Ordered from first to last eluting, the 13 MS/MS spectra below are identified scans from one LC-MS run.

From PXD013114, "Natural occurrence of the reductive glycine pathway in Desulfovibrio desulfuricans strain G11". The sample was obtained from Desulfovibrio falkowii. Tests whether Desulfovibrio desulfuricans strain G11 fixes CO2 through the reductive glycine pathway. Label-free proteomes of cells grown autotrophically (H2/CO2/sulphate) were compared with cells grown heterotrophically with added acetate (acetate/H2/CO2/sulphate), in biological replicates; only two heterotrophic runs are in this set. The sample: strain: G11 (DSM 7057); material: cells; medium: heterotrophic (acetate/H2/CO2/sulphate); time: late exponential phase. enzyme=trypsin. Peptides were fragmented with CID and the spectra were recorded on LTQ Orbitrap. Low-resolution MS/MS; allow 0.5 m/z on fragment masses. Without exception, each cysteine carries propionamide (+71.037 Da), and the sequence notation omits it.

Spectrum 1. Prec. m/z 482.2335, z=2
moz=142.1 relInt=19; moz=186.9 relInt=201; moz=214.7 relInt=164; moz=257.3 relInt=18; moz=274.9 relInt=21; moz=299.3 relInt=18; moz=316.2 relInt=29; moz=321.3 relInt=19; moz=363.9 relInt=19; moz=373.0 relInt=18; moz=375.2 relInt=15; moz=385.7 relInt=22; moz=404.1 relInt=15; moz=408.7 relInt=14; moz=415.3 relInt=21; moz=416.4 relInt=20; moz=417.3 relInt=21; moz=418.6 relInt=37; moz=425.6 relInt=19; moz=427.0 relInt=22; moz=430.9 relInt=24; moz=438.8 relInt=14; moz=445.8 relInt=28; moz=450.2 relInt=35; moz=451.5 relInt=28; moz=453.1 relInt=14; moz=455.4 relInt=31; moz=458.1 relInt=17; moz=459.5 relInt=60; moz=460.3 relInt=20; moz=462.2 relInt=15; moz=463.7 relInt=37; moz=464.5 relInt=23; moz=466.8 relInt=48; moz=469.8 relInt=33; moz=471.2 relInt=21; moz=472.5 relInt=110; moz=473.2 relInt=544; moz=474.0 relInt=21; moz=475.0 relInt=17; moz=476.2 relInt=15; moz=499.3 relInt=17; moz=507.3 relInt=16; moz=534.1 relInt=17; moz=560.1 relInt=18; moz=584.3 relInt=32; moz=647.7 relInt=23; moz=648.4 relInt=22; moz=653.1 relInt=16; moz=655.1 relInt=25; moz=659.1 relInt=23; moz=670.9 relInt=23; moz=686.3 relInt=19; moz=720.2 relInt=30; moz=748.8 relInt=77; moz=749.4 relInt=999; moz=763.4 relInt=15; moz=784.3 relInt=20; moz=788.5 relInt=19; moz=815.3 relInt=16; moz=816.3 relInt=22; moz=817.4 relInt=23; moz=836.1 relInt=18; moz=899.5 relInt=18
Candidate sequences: {"TITEDEQK": "good, 95%"}
Calculated mass: 962.4557 Da
Error: -3.3 ppm
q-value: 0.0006
Protein: Ribosome-recycling factor (frr, A0ABQ0EA64)
Position in protein: 148-155
Observed mass: 962.452 Da
Identified fragments:
a2 186.9
b3 316.2
a4 417.3
precursor-H2O++ 473.2
y6 749.4
b7 817.4

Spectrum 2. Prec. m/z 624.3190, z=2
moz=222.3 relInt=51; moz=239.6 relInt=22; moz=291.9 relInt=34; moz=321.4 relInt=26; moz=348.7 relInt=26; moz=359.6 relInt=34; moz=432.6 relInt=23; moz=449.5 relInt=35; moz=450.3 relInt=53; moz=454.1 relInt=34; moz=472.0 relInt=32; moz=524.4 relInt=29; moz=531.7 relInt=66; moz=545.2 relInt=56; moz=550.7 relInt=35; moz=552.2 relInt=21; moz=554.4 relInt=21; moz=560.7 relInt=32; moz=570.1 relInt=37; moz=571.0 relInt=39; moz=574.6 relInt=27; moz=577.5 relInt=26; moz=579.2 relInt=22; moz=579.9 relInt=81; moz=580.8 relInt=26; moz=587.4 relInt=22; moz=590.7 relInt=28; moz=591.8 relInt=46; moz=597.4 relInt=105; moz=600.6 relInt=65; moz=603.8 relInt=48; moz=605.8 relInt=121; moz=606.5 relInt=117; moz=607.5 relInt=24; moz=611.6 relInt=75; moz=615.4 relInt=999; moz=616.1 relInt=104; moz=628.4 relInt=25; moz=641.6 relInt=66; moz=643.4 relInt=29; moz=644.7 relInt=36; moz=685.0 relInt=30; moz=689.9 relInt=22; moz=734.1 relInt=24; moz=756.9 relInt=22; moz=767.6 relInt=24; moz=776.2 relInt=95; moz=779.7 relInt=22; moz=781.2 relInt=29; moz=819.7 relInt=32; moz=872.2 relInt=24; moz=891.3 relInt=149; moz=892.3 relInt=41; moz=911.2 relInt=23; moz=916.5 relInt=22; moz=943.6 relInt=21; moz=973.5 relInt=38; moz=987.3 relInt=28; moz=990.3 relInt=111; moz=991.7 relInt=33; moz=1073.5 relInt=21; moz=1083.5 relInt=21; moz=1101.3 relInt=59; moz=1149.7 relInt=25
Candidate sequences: {"EKVDGCPSTLK": "firm, 99%"}
Calculated mass: 1246.6227 Da
Error: +0.6 ppm
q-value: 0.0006
Protein: Large ribosomal subunit protein bL12 (rplL, A0ABQ0E6H2)
Position in protein: 93-103
Observed mass: 1246.623 Da
Identified fragments:
b4-H2O 454.1
b4 472.0
y5 545.2
precursor-H2O++ 615.4
precursor-NH3++ 616.1
y7 776.2
y8 891.3
y8 M+1 892.3
y9 990.3
b10 1101.3

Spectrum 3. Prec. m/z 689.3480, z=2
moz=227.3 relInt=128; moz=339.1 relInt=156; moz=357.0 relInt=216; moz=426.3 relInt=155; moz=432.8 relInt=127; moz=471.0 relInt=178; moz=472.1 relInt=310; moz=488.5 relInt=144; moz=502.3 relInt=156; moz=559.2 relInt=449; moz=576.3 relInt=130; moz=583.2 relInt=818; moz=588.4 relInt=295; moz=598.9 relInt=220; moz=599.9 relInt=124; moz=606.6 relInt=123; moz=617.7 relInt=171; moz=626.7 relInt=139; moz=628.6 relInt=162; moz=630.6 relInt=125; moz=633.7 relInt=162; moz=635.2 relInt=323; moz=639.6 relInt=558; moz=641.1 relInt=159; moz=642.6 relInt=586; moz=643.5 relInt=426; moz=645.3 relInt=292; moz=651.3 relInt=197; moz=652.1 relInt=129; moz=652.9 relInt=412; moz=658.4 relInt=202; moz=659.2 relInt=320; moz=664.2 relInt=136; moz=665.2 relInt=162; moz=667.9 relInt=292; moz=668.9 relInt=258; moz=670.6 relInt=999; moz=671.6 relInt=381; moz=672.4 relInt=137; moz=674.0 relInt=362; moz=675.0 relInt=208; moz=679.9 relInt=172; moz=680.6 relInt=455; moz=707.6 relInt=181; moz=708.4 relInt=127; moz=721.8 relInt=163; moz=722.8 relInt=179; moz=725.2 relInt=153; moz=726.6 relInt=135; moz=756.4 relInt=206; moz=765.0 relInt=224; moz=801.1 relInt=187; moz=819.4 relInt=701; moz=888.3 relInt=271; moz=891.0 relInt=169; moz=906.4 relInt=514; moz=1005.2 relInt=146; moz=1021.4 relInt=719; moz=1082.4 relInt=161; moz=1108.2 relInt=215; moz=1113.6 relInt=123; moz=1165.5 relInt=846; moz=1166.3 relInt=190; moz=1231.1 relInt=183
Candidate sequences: {"VLGSDSQGGSTEIK": "firm, 99%"}
Calculated mass: 1376.6783 Da
Error: +2.3 ppm
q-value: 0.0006
Protein: Elongation factor G (Defa_04140, A0ABQ0E5G6)
Position in protein: 620-633
Observed mass: 1376.681 Da
Identified fragments:
b4-H2O 339.1
b4 357.0
b5 472.1
b6 559.2
y12++ 583.2
y13++ 639.6
precursor-H2O++ 680.6
y8 819.4
b10 888.3
y9 906.4
y10 1021.4
y12 1165.5
y12 M+1 1166.3

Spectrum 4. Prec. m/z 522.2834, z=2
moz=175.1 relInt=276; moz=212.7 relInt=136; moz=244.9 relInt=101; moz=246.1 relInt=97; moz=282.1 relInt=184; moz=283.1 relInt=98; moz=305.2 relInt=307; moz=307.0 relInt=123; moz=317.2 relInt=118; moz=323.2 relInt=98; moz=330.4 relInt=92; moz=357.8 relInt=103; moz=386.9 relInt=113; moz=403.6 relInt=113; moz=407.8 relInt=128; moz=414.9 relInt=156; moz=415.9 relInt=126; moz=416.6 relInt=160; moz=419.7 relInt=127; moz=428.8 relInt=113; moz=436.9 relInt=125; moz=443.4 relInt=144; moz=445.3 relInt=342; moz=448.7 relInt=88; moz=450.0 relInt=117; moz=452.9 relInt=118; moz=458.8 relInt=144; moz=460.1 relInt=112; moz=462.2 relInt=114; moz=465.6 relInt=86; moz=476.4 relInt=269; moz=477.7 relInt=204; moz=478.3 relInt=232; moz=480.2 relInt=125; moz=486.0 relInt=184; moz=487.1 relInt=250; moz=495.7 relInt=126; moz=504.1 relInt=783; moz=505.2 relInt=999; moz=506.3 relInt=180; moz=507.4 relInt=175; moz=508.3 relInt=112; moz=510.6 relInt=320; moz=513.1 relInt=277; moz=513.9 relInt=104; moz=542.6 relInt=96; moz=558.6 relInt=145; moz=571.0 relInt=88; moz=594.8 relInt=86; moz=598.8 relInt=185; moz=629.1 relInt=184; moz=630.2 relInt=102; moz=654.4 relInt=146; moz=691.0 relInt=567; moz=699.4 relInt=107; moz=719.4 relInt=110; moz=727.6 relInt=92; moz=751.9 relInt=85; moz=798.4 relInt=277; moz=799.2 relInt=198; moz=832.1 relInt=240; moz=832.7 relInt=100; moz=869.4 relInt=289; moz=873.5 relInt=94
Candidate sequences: {"AVDEALQAAR": "good, 90%"}
Calculated mass: 1042.5407 Da
Error: +11.0 ppm
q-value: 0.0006
Protein: Uncharacterized protein (Defa_02870, A0ABQ0E502)
Position in protein: 613-622
Observed mass: 1042.552 Da
Identified fragments:
y1 175.1
y3 317.2
y4 445.3
b5 486.0
precursor-H2O++ 513.1
y6 629.1
b8 798.4
b9 869.4
y8 873.5

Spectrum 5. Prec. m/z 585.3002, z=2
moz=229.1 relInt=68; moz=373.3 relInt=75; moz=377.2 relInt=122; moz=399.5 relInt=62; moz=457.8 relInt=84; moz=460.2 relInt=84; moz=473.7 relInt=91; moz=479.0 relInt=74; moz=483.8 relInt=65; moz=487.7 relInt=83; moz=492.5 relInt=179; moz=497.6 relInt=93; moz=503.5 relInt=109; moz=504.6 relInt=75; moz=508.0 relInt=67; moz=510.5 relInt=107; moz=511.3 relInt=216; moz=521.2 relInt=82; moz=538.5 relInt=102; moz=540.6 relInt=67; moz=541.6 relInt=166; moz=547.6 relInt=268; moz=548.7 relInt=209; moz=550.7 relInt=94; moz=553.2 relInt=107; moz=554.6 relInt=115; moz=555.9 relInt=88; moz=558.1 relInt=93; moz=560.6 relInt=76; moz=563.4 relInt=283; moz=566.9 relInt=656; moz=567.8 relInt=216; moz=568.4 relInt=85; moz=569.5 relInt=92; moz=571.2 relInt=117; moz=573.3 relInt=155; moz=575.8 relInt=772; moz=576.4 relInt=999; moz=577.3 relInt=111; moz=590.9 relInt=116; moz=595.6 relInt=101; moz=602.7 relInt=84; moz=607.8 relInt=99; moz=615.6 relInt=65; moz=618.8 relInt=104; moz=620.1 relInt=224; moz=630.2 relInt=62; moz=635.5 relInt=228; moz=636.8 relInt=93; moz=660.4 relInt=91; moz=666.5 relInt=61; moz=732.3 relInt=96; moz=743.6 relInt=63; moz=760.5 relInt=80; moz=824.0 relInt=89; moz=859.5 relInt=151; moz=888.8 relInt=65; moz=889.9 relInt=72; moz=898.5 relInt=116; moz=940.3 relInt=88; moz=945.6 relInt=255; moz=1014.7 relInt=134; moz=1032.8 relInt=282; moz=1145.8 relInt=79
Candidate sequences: {"HSGLDAETIAR": "firm, 99%"}
Calculated mass: 1168.5836 Da
Error: +1.9 ppm
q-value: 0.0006
Protein: ATP-dependent protease subunit HslV (hslV, A0ABQ0E6M4)
Position in protein: 150-160
Observed mass: 1168.586 Da
Identified fragments:
b4-H2O 377.2
y9++ 473.7
b5-H2O 492.5
y10-H2O++ 508.0
b5 510.5
b6-H2O 563.4
precursor-H2O++ 576.4
y6 660.4
y8 888.8
y9 945.6
y10-H2O 1014.7
y10 1032.8

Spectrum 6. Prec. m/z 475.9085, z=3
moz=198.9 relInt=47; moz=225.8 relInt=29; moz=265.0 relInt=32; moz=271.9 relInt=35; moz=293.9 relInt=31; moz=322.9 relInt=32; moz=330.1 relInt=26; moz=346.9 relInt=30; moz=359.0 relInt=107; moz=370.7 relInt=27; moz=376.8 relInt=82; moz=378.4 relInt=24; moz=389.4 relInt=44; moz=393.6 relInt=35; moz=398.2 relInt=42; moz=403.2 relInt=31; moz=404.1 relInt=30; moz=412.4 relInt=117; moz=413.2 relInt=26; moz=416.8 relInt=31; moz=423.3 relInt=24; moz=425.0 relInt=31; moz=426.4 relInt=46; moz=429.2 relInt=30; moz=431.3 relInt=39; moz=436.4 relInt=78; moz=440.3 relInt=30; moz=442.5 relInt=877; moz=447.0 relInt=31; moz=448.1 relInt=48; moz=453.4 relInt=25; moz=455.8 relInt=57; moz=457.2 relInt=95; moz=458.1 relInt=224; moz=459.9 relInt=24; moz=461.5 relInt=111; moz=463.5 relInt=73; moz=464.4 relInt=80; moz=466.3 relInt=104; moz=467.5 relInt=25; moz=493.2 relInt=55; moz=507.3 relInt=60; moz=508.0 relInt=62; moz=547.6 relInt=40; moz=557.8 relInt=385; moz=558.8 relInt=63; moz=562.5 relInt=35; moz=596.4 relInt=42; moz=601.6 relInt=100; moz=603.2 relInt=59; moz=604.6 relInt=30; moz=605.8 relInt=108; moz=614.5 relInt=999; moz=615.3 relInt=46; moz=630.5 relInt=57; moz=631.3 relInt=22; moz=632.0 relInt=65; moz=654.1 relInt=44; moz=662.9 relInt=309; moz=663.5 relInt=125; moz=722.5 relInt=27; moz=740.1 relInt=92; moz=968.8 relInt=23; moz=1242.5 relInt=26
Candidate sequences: {"TPLTSWHEAQGAK": "firm, 99%"}
Calculated mass: 1424.7048 Da
Error: -0.8 ppm
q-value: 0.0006
Protein: aminomethyltransferase (gcvT, A0ABQ0E9A7)
Position in protein: 6-18
Observed mass: 1424.704 Da
Identified fragments:
y7++ 370.7
b7++ 412.4
y12+++ 442.5
y5-NH3 457.2
y9++ 507.3
y10++ 557.8
y6 603.2
y11-NH3++ or y11-H2O++ 605.8
y11++ 614.5
y12++ 662.9
y7 740.1

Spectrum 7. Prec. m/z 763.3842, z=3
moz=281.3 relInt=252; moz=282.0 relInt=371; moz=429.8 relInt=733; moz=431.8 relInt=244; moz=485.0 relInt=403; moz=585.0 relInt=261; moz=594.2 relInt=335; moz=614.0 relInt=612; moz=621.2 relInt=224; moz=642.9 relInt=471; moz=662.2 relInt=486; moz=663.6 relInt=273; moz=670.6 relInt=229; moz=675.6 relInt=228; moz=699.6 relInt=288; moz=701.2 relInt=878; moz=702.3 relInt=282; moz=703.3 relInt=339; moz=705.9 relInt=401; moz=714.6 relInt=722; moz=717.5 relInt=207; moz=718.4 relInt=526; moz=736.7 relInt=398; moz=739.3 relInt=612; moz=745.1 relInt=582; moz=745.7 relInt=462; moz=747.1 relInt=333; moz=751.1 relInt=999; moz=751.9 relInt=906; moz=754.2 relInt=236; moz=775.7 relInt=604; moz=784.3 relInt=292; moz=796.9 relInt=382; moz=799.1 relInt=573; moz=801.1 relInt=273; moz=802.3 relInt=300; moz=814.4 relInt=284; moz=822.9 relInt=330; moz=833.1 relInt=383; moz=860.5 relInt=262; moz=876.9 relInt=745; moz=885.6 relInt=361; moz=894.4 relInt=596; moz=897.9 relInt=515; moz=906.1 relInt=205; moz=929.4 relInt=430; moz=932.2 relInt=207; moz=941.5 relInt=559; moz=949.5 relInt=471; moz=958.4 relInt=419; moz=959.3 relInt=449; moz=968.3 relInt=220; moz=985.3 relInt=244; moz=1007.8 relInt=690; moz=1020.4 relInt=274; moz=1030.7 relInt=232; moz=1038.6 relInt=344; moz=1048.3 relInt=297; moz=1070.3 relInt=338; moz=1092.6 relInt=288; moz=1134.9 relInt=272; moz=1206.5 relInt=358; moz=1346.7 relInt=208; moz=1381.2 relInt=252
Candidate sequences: {"VSSVPSNSNVVVGTTNACAPSAR": "good, 90%"}
Calculated mass: 2287.1227 Da
Error: +3.5 ppm
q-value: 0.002
Observed mass: 2287.131 Da
Identified fragments:
b13++ 614.0
b15-H2O++ 705.9
y8 860.5
b18-H2O++ 885.6
b18++ 894.4
y19++ 958.4

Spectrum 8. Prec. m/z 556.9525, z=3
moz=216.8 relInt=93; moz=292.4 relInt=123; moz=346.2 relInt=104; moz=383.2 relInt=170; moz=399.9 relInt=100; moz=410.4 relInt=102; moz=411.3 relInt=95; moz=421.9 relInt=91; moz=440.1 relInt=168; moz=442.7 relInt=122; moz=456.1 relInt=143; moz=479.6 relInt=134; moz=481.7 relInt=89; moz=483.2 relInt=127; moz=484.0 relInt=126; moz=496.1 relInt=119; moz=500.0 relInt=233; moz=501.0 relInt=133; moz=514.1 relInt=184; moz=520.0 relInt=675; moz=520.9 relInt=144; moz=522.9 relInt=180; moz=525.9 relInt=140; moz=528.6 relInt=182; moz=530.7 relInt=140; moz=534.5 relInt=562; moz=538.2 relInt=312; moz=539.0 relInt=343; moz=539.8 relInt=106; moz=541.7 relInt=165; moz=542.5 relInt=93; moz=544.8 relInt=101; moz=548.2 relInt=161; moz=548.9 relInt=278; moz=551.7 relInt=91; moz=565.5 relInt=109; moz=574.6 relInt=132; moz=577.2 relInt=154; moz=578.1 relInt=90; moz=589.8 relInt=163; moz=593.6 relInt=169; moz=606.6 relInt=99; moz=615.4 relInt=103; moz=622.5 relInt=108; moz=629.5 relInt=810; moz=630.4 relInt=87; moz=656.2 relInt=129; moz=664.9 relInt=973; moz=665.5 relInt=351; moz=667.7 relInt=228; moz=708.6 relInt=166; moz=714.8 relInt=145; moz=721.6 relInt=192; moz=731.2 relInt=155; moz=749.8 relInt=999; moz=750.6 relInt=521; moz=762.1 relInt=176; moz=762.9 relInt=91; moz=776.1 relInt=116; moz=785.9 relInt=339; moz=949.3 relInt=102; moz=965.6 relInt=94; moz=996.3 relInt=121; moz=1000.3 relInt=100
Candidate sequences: {"VAGLAAGGHFDPDKTGR": "good, 90%"}
Calculated mass: 1667.8380 Da
Error: -1.4 ppm
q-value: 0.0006
Protein: Superoxide dismutase [Cu-Zn] (Defa_21440, A0ABQ0EAN0)
Position in protein: 52-68
Observed mass: 1667.836 Da
Identified fragments:
b6 483.2
b12-H2O++ 538.2
y10++ 565.5
y12++ 629.5
y13++ 664.9
y14++ 721.6
y15++ 749.8

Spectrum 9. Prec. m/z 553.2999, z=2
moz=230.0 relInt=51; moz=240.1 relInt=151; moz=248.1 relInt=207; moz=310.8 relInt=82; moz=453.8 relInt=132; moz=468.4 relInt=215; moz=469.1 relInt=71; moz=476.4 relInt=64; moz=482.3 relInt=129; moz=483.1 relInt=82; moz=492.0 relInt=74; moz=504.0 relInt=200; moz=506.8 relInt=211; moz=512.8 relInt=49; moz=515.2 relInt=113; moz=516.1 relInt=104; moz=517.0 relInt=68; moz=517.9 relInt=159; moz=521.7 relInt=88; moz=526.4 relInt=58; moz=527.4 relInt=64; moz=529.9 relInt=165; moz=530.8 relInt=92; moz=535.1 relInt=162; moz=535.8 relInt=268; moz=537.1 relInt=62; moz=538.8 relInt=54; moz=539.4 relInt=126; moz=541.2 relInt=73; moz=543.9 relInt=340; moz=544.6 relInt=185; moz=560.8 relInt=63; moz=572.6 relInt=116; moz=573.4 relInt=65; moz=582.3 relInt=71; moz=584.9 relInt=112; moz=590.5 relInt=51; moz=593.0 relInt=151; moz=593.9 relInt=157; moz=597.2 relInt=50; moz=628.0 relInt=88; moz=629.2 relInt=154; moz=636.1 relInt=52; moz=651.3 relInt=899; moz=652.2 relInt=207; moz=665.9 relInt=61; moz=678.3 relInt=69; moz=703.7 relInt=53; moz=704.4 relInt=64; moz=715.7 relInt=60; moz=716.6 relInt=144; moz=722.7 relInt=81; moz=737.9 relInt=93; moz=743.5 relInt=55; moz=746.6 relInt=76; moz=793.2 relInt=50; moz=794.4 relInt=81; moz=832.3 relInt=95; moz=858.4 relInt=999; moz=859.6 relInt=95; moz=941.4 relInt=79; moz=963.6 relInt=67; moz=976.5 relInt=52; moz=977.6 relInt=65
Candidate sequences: {"AAMKDLLDTK": "firm, 99%"}
Calculated mass: 1104.5849 Da
Error: +0.3 ppm
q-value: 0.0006
Protein: Thioredoxin (trxA, A0ABQ0E867)
Position in protein: 95-104
Observed mass: 1104.585 Da
Identified fragments:
y2 248.1
y4 476.4
y8++ 482.3
y9++ 517.9
precursor-H2O++ 543.9
y6 704.4
b7 743.5
y7 832.3
b8 858.4
b8 M+1 859.6
b9-H2O 941.4
y8 963.6

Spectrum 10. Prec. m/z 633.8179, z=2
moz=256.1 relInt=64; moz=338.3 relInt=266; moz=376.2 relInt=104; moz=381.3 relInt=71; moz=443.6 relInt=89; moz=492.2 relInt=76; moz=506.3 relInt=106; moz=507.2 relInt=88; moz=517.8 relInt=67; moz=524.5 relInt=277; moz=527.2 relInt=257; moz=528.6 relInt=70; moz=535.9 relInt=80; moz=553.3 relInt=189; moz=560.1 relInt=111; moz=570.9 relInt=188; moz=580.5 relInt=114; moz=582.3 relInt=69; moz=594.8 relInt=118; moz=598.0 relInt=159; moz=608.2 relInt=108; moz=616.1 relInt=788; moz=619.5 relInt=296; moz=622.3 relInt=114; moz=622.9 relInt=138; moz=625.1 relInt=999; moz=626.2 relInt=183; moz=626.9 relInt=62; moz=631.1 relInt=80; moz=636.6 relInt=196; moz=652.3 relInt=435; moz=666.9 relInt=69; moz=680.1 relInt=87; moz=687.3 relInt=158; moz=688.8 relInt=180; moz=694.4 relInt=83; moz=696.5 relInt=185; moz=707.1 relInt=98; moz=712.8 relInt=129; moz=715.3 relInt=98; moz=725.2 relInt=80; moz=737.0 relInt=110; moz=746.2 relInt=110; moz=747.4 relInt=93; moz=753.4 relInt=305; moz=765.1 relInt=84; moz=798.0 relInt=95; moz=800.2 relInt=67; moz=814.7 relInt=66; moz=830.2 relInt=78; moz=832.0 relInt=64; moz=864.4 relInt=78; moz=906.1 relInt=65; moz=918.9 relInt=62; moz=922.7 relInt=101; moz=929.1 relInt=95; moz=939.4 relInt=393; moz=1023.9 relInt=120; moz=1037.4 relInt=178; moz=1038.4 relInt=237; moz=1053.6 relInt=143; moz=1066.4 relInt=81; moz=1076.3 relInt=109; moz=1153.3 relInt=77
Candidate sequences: {"LTIDQATGEYR": "firm, 99%"}
Calculated mass: 1265.6252 Da
Error: -3.1 ppm
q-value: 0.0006
Protein: Cadherin domain-containing protein (Defa_25010, A0ABQ0EBK4)
Position in protein: 1539-1549
Observed mass: 1265.621 Da
Identified fragments:
y2 338.3
b4 443.6
y4-H2O 506.3
y9-H2O++ 517.8
y4 524.5
y9++ 527.2
b5-H2O 553.3
precursor-H2O++ 625.1
y6 696.5
y8 939.4

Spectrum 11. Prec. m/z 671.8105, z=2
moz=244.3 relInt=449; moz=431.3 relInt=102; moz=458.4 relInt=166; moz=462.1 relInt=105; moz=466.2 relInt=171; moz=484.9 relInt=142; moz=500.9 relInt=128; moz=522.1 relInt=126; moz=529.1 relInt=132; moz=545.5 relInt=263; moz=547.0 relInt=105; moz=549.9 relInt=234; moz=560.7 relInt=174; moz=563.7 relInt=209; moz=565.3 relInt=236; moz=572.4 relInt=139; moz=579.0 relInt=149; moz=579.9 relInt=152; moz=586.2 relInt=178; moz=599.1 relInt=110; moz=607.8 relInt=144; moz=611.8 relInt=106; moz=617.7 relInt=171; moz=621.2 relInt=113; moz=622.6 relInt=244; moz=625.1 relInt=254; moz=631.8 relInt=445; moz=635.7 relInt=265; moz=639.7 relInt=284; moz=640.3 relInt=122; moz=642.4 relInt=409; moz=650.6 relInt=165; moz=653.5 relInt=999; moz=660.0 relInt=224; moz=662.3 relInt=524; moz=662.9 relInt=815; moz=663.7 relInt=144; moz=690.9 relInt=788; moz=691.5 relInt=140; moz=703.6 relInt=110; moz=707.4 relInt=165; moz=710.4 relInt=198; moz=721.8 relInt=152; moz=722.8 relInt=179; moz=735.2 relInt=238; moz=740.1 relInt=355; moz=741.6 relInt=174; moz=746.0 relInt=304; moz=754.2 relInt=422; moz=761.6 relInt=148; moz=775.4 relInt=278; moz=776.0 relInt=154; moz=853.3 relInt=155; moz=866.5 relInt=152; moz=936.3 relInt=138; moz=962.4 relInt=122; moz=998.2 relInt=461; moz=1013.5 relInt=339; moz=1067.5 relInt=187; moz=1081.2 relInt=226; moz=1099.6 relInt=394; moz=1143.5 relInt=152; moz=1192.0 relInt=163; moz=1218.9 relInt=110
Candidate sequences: {"AGFSEDDYLTPK": "firm, 99%"}
Calculated mass: 1341.6089 Da
Error: -1.8 ppm
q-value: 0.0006
Protein: Translation initiation factor IF-2 (infB, A0ABQ0EC48)
Position in protein: 475-486
Observed mass: 1341.606 Da
Identified fragments:
y2 244.3
y4 458.4
precursor-H2O++ 662.9
y9 1067.5
b10 1099.6

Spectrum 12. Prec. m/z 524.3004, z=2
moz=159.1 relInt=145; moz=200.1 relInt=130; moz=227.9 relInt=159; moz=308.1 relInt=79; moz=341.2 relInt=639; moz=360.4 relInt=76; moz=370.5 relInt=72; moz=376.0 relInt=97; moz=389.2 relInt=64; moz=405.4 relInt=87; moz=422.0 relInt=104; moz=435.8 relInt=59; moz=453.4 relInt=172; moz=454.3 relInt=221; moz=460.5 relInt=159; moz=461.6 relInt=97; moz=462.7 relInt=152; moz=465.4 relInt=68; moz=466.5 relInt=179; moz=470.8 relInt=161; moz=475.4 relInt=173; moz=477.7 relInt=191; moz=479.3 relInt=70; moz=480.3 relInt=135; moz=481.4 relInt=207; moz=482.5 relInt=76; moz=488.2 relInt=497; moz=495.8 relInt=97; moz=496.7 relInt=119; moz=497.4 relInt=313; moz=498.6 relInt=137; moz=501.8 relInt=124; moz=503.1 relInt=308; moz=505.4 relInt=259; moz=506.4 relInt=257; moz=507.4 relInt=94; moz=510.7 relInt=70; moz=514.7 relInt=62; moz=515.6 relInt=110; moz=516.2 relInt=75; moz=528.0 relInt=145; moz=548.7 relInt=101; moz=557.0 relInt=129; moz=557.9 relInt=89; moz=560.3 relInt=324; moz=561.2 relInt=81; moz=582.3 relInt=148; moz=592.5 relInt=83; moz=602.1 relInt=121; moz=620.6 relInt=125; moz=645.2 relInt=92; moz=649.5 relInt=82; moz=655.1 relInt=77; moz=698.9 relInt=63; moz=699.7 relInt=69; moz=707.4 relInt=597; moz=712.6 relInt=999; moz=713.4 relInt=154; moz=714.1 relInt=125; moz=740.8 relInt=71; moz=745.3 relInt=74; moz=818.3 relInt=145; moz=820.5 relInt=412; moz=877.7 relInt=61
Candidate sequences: {"NLLFGGSLAR": "firm, 99%"}
Calculated mass: 1046.5873 Da
Error: -1.0 ppm
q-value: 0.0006
Protein: Glutamate dehydrogenase (gdhA, A0ABQ0E7J4)
Position in protein: 195-204
Observed mass: 1046.586 Da
Identified fragments:
a2 200.1
b2 227.9
b3 341.2
b4 488.2
y5 503.1
precursor-H2O++ 515.6
y6 560.3
y6 M+1 561.2
y7 707.4
y8 820.5

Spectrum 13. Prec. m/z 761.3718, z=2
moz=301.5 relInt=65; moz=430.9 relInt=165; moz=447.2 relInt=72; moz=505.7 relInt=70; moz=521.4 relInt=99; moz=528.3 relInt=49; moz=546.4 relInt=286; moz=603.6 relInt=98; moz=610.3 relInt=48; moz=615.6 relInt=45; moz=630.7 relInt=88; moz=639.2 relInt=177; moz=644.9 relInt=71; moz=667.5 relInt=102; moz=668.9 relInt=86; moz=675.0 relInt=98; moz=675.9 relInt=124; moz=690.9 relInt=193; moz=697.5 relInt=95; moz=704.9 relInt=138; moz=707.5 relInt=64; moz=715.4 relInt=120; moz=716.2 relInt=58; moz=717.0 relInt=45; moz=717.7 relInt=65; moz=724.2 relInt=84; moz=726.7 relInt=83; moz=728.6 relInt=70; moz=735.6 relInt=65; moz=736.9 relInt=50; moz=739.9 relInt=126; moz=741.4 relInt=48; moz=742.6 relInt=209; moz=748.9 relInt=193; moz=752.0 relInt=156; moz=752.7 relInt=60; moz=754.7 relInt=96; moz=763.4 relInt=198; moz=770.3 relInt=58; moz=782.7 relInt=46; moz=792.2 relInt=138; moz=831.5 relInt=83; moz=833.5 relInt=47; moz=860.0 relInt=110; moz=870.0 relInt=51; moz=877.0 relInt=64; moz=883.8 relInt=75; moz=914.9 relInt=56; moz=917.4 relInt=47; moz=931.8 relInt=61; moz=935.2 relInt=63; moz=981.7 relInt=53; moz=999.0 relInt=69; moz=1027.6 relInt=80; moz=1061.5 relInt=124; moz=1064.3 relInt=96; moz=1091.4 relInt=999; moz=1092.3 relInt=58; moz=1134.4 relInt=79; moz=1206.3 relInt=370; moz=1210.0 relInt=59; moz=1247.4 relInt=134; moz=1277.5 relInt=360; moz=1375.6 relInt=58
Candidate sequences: {"LMADPYWQELQK": "firm, 99%"}
Calculated mass: 1520.7334 Da
Error: -2.8 ppm
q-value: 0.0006
Protein: ABC transporter substrate-binding protein (Defa_04420, A0ABQ0E5D5)
Position in protein: 231-242
Observed mass: 1520.729 Da
Identified fragments:
b4 430.9
y8++ 546.4
y9++ 603.6
y10++ 639.2
b6 690.9
y11++ 704.9
precursor-H2O++ 752.0
y6 831.5
b7 877.0
y8 1091.4
y8 M+1 1092.3
b9 1134.4
y9 1206.3
b10 1247.4
y10 1277.5
b11 1375.6